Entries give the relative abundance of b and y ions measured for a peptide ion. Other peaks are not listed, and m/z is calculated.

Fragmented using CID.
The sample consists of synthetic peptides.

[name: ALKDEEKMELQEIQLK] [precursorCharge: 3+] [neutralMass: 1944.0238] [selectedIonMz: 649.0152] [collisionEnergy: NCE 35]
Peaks
260.197 Th / 53 "y2"
313.223 Th / 21 "b3"
388.255 Th / 42 "y3"
428.250 Th / 74 "b4"
436.266 Th / 32 "y7 2+"
473.239 Th / 42 "b8 2+"
501.340 Th / 147 "y4"
537.760 Th / 84 "b9 2+"
557.293 Th / 105 "b5"
566.308 Th / 53 "y9 2+"
594.302 Th / 126 "b10 2+"
630.382 Th / 420 "y5"
658.332 Th / 21 "b11 2+"
686.336 Th / 116 "b6"
694.876 Th / 168 "y11 2+"
722.853 Th / 137 "b12 2+"
758.441 Th / 263 "y6"
759.398 Th / 231 "y12 2+"
779.395 Th / 63 "b13 2+"
814.430 Th / 95 "b7"
816.911 Th / 999 "y13 2+"
843.424 Th / 105 "b14 2+"
871.525 Th / 252 "y7"
880.959 Th / 631 "y14 2+"
899.966 Th / 95 "b15 2+"
945.471 Th / 21 "b8"
1000.567 Th / 147 "y8"
1074.514 Th / 32 "b9"
1131.608 Th / 84 "y9"
1187.598 Th / 21 "b10"

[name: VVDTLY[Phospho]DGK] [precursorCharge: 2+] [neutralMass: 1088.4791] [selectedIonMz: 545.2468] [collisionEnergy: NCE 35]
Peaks
199.144 Th / 190 "b2"
204.134 Th / 40 "y2"
314.171 Th / 110 "b3"
319.161 Th / 290 "y3"
415.219 Th / 80 "b4"
446.178 Th / 30 "y7 2+"
495.713 Th / 80 "y8 2+"
528.303 Th / 280 "b5"
562.191 Th / 360 "y4"
675.275 Th / 140 "y5"
771.332 Th / 30 "b6"
776.323 Th / 200 "y6"
886.359 Th / 60 "b7"
891.350 Th / 999 "y7"
943.381 Th / 50 "b8"
990.418 Th / 30 "y8"

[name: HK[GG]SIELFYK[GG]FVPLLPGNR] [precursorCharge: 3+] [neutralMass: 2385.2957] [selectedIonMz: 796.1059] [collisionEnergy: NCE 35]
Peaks
278.664 Th / 10 "y5 2+"
346.183 Th / 10 "y3"
355.185 Th / 10 "b5 2+"
380.204 Th / 30 "b2"
383.732 Th / 30 "y7 2+"
433.266 Th / 20 "y8 2+"
443.236 Th / 210 "y4"
467.236 Th / 10 "b3"
485.261 Th / 20 "b7 2+"
506.801 Th / 10 "y9 2+"
556.320 Th / 50 "y5"
566.793 Th / 30 "b8 2+"
580.320 Th / 30 "b4"
627.870 Th / 20 "y10 2+"
669.404 Th / 40 "y6"
687.862 Th / 200 "b9 2+"
709.363 Th / 150 "b5"
761.396 Th / 250 "b10 2+"
766.457 Th / 999 "y7"
782.935 Th / 30 "y12 2+"
810.930 Th / 290 "b11 2+"
822.447 Th / 120 "b6"
839.477 Th / 20 "y13 2+"
859.457 Th / 20 "b12 2+"
865.525 Th / 200 "y8"
903.999 Th / 20 "y14 2+"
915.999 Th / 60 "b13 2+"
960.541 Th / 20 "y15 2+"
969.515 Th / 200 "b7"
972.541 Th / 360 "b14 2+"
1004.057 Th / 30 "y16 2+"
1012.594 Th / 160 "y9"
1049.578 Th / 40 "b16 2+"
1106.599 Th / 40 "b17 2+"
1132.579 Th / 160 "b8"
1254.732 Th / 10 "y10"
1374.716 Th / 10 "b9"
1521.785 Th / 10 "b10"

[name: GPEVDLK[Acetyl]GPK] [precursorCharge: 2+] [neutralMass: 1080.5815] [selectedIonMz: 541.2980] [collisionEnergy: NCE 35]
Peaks
155.081 Th / 30 "b2"
244.166 Th / 40 "y2"
284.124 Th / 330 "b3"
301.187 Th / 430 "y3"
383.193 Th / 180 "b4"
399.740 Th / 20 "y7 2+"
464.261 Th / 20 "y8 2+"
471.293 Th / 190 "y4"
498.219 Th / 120 "b5"
512.787 Th / 100 "y9 2+"
584.377 Th / 220 "y5"
611.304 Th / 70 "b6"
699.404 Th / 999 "y6"
781.409 Th / 290 "b7"
798.472 Th / 719 "y7"
838.430 Th / 50 "b8"
927.515 Th / 230 "y8"
935.483 Th / 10 "b9"

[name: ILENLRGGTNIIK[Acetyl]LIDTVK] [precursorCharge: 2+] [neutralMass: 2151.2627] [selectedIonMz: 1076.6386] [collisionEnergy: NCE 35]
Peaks
347.229 Th / 170 "y3"
356.218 Th / 20 "b3"
462.256 Th / 250 "y4"
470.261 Th / 70 "b4"
477.772 Th / 30 "b9 2+"
534.793 Th / 60 "b10 2+"
542.852 Th / 30 "y9 2+"
575.340 Th / 150 "y5"
583.345 Th / 30 "b5"
591.336 Th / 100 "b11 2+"
647.878 Th / 90 "b12 2+"
650.398 Th / 30 "y11 2+"
678.909 Th / 20 "y12 2+"
688.424 Th / 280 "y6"
707.419 Th / 70 "y13 2+"
732.930 Th / 729 "b13 2+"
739.446 Th / 220 "b6"
785.470 Th / 40 "y14 2+"
789.472 Th / 480 "b14 2+"
796.468 Th / 70 "b7"
842.012 Th / 160 "y15 2+"
846.014 Th / 220 "b15 2+"
853.489 Th / 90 "b8"
858.529 Th / 330 "y7"
899.033 Th / 290 "y16 2+"
903.528 Th / 90 "b16 2+"
954.537 Th / 340 "b9"
963.555 Th / 200 "y17 2+"
971.614 Th / 290 "y8"
1003.586 Th / 80 "b18 2+"
1020.097 Th / 270 "y18 2+"
1068.580 Th / 150 "b10"
1084.698 Th / 20 "y9"
1181.664 Th / 519 "b11"
1198.741 Th / 50 "y10"
1294.748 Th / 929 "b12"
1299.788 Th / 80 "y11"
1356.810 Th / 80 "y12"
1413.831 Th / 210 "y13"
1464.853 Th / 729 "b13"
1569.932 Th / 40 "y14"
1577.937 Th / 519 "b14"
1683.016 Th / 30 "y15"
1691.021 Th / 559 "b15"
1797.059 Th / 20 "y16"
1806.048 Th / 999 "b16"
1907.096 Th / 60 "b17"

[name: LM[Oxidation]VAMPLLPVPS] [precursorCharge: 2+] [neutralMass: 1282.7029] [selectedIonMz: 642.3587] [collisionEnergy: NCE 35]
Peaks
203.103 Th / 140 "y2"
360.195 Th / 10 "b3"
399.224 Th / 140 "y4"
431.232 Th / 40 "b4"
512.308 Th / 70 "y5"
562.273 Th / 809 "b5"
625.392 Th / 20 "y6"
722.445 Th / 999 "y7"
772.410 Th / 80 "b7"
853.485 Th / 40 "y8"
885.494 Th / 300 "b8"
924.522 Th / 10 "y9"
1081.615 Th / 360 "b10"

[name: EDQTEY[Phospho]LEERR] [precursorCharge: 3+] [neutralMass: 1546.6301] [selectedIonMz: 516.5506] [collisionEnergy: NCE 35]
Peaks
166.114 Th / 20 "y2 2+"
230.635 Th / 30 "y3 2+"
245.077 Th / 10 "b2"
295.156 Th / 20 "y4 2+"
351.698 Th / 50 "y5 2+"
473.213 Th / 460 "y6 2+"
474.183 Th / 190 "b4"
537.734 Th / 310 "y7 2+"
588.258 Th / 999 "y8 2+"
652.288 Th / 30 "y9 2+"
709.801 Th / 10 "y10 2+"

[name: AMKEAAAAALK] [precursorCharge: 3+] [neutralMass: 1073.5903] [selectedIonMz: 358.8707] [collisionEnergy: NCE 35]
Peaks
130.602 Th / 10 "y2 2+"
147.113 Th / 90 "y1"
166.094 Th / 10 "b3 2+"
201.639 Th / 180 "y4 2+"
203.085 Th / 130 "b2"
230.615 Th / 30 "b4 2+"
237.158 Th / 509 "y5 2+"
260.197 Th / 160 "y2"
266.133 Th / 80 "b5 2+"
272.676 Th / 180 "y6 2+"
301.652 Th / 609 "b6 2+"
308.195 Th / 40 "y7 2+"
331.180 Th / 529 "b3"
337.171 Th / 719 "b7 2+"
372.689 Th / 200 "b8 2+"
402.271 Th / 929 "y4"
408.208 Th / 100 "b9 2+"
436.764 Th / 809 "y9 2+"
460.222 Th / 80 "b4"
464.750 Th / 70 "b10 2+"
473.308 Th / 999 "y5"
502.284 Th / 529 "y10 2+"
531.260 Th / 160 "b5"
544.345 Th / 80 "y6"
602.297 Th / 390 "b6"
615.382 Th / 10 "y7"
673.334 Th / 150 "b7"
744.371 Th / 30 "b8"

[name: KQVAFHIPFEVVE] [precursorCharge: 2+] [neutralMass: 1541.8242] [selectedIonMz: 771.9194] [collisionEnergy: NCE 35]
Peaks
247.129 Th / 10 "y2"
356.229 Th / 20 "b3"
427.266 Th / 20 "b4"
475.240 Th / 10 "y4"
574.335 Th / 40 "b5"
599.324 Th / 160 "b10 2+"
648.859 Th / 789 "b11 2+"
698.393 Th / 999 "b12 2+"
707.872 Th / 20 "y12 2+"
711.394 Th / 70 "b6"
719.361 Th / 320 "y6"
824.478 Th / 509 "b7"
832.445 Th / 50 "y7"
921.531 Th / 10 "b8"
969.504 Th / 50 "y8"
1068.599 Th / 30 "b9"
1116.572 Th / 30 "y9"
1187.609 Th / 30 "y10"
1197.641 Th / 50 "b10"
1286.678 Th / 20 "y11"
1296.710 Th / 60 "b11"
1414.737 Th / 20 "y12"